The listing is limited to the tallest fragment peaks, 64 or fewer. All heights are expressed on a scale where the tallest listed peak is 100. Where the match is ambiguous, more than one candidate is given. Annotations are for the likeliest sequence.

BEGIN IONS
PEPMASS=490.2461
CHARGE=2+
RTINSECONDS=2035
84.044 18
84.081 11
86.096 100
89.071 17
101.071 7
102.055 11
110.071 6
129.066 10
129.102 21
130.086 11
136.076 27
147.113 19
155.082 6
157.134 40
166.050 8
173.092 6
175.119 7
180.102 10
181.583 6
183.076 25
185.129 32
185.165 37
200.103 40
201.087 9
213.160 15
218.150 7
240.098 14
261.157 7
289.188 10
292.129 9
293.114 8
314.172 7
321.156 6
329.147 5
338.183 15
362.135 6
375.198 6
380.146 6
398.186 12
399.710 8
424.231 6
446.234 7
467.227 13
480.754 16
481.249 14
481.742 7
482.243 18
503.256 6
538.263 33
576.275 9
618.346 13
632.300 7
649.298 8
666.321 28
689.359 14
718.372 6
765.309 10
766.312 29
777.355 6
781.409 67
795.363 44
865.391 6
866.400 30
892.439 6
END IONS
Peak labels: 84.044 immonium E-H2O; 86.096 immonium L/I; 101.071 immonium Q; 102.055 immonium E; 136.076 immonium Y; 157.134 a2; 173.092 internal AE-CO; 183.076 internal AE-H2O; 185.129 b2; 200.103 internal QA; 201.087 internal AE; 314.172 b3; 321.156 y2-NH3; 329.147 internal AEQ; 338.183 y2; 398.186 y6++; 399.710 b7++; 467.227 y3; 538.263 y4; 649.298 y5-NH3; 666.321 y5; 777.355 y6-H2O; 795.363 y6; 866.400 y7
Sequence: LAEQAERY
Posterior probability: 99%
Formula: C42H66N12O15 | Theoretical neutral mass: 978.4771 Da | Backbone bonds with an ion: 7 of 7 | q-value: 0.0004 | Termini: one end was not made by the enzyme | Stretches of unproven order: none

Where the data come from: Derived from Homo sapiens. enzyme=trypsin. For these measurements the instrument was Orbitrap Eclipse and fragmentation was done by HCD.